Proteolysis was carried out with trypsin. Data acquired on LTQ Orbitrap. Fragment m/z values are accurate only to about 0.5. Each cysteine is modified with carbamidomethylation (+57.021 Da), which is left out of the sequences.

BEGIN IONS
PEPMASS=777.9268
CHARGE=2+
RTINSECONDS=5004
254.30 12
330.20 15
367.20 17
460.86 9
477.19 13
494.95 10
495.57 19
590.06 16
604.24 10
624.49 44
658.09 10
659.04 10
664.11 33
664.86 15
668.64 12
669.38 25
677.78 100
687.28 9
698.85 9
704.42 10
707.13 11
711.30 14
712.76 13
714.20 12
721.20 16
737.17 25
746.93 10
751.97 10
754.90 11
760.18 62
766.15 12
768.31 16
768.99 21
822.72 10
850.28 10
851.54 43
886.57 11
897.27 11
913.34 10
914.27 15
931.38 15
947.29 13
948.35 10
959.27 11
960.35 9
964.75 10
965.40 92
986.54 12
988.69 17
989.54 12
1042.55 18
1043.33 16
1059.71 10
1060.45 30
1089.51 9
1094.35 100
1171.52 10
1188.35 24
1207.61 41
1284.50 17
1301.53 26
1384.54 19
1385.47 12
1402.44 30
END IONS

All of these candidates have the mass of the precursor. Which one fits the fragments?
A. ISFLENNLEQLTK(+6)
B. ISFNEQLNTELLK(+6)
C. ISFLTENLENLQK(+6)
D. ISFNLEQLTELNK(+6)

Select A (ISFLENNLEQLTK(+6)).

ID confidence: near certain
Peak annotations:
ion	m/z
y2	254.30
b3-18	330.20
y3	367.20
y4-18	477.19
y4	494.95
b5	590.06
y10^2	604.24
y5	624.49
y11^2	677.78
b6-17	687.28
b6	704.42
y6	737.17
p-18^2	768.99
y7	851.54
b8-18	913.34
b8-17	914.27
b8	931.38
y8	965.40
b9	1060.45
y9	1094.35
b10-17	1171.52
b10	1188.35
y10	1207.61
b11-17	1284.50
b11	1301.53
b12-18	1384.54
b12-18+i	1385.47
b12	1402.44